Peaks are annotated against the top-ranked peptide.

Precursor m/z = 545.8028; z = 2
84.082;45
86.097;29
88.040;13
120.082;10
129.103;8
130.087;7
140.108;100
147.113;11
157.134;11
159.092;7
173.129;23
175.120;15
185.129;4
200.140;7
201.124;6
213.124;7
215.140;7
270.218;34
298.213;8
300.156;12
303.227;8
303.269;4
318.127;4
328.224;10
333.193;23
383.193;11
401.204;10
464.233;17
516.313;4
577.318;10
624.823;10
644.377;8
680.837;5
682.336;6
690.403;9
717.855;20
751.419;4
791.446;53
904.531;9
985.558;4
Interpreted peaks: 84.082 is immonium K-NH3; 86.097 is immonium L/I; 88.040 is a1; 129.103 is y1-H2O; 130.087 is y1-NH3; 147.113 is y1; 159.092 is immonium W; 300.156 is b2; 328.224 is int(TII); 333.193 is y2; 383.193 is b3-H2O; 401.204 is b3; 464.233 is y3; 577.318 is y4; 690.403 is y5; 791.446 is y6
Match: DK[Propionyl]TIIMWK (prob. 90%)
Modified residues: propionylation on K2 | Chemical formula: C51H83N11O13S | Calculated monoisotopic mass: 1089.5893 Da | Error: +1.6 ppm | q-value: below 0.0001 | Protein match: Small ribosomal subunit protein RACK1 (RACK1, P63244) | Organism: Homo sapiens | Precursor neutral mass: 1089.591 Da | Order not shown by the fragments: D1-K2

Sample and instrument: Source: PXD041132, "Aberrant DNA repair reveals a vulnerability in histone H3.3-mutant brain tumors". Sample from Homo sapiens. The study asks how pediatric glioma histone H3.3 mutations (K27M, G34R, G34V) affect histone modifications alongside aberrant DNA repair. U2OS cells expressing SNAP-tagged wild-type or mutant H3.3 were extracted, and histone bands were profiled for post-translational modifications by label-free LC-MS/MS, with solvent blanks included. The sample: strain: U2OS; material: cells (histone gel bands from total extract). Enzyme: trypsin. Spectra were recorded on Q Exactive HF using HCD fragmentation.